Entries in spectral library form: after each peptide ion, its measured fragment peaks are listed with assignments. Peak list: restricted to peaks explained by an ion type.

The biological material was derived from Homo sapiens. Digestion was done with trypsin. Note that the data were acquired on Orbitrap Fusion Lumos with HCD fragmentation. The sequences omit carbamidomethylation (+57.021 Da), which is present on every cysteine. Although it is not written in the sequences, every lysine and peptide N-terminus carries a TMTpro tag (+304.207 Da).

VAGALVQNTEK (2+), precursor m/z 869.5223
[305.214, 531] "intact tag"
[376.288, 445] "a(1)"
[404.283, 999] "b(1)"
[451.320, 664] "y(1)"
[475.320, 480] "b(2)"
[532.341, 235] "b(3)"
[562.352, 98] "y(2)-H2O"
[575.384, 138] "a(4)"
[580.365, 308] "y(2)"
[603.379, 804] "b(4)"
[681.410, 283] "y(3)"
[688.466, 144] "a(5)"
[716.463, 878] "b(5)"
[795.453, 535] "y(4)"
[815.531, 641] "b(6)"
[860.516, 212] "precursor-H2O++"
[861.013, 330] "precursor-NH3++"
[906.485, 191] "y(5)-NH3"
[923.512, 711] "y(5)"
[943.589, 357] "b(7)"
[1022.579, 510] "y(6)"
[1057.632, 433] "b(8)"
[1135.663, 310] "y(7)"
[1263.723, 467] "y(9)"
[1287.722, 303] "b(10)"
[1317.737, 101] "y(10)-NH3"
[1334.760, 695] "y(10)"
Reliability: 99%

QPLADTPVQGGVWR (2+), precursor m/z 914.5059
[175.119, 97] "y(1)"
[305.214, 144] "intact tag"
[325.187, 45] "internal PVQ"
[344.172, 48] "y(2)-NH3"
[405.278, 253] "a(1)"
[433.273, 999] "b(1)"
[530.326, 36] "b(2)"
[574.309, 68] "y(5)"
[643.410, 76] "b(3)"
[829.476, 100] "b(5)"
[898.488, 133] "y(8)"
[930.523, 54] "b(6)"
[931.525, 64] "b(6) iso1"
[999.537, 425] "y(9)"
[1114.558, 64] "y(10)"
[1185.595, 58] "y(11)"
[1395.737, 400] "y(13)"
Reliability: 99%

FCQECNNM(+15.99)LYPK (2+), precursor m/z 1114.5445
[305.214, 113] "intact tag"
[451.320, 121] "y(1)"
[452.282, 95] "b(1)"
[548.373, 999] "y(2)"
[612.313, 44] "b(2)"
[711.436, 182] "y(3)"
[740.374, 103] "b(3)"
[824.520, 64] "y(4)"
[869.413, 146] "b(4)"
[1029.446, 73] "b(5)"
[1082.545, 168] "precursor-CH4SO++"
[1143.490, 61] "b(6)"
[1257.529, 172] "b(7)"
[1340.569, 82] "b(8)-CH4SO"
[1404.574, 63] "b(8)"
[1453.653, 165] "b(9)-CH4SO"
[1517.645, 100] "b(9)"
[1616.710, 160] "b(10)-CH4SO"
[1680.710, 93] "b(10)"
Reliability: 99%

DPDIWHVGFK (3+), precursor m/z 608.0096
[110.071, 773] "H immonium"
[159.092, 450] "W immonium"
[209.140, 132] "internal HV-CO"
[213.087, 30] "internal PD"
[237.135, 97] "internal HV"
[296.151, 54] "internal WH-CO"
[305.215, 47] "intact tag"
[324.146, 75] "internal WH"
[326.171, 35] "internal PDI"
[420.242, 547] "b(1)"
[423.214, 30] "internal WHV"
[437.229, 36] "internal IWH"
[446.272, 114] "y(5)++"
[451.320, 228] "y(1)"
[534.775, 155] "b(6)++"
[584.310, 23] "b(7)++"
[584.811, 26] "b(7)++ iso1"
[598.388, 146] "y(2)"
[612.820, 24] "b(8)++"
[632.321, 630] "b(3)"
[649.309, 49] "internal PDIWH"
[655.410, 999] "y(3)"
[701.893, 43] "y(9)++"
[702.395, 58] "y(9)++ iso1"
[717.410, 68] "a(4)"
[745.405, 691] "b(4)"
[748.377, 36] "internal PDIWHV"
[754.478, 487] "y(4)"
[891.536, 126] "y(5)"
[903.488, 162] "a(5)"
[931.483, 642] "b(5)"
[1068.540, 32] "b(6)"
[1077.615, 23] "y(6)"
Reliability: 99%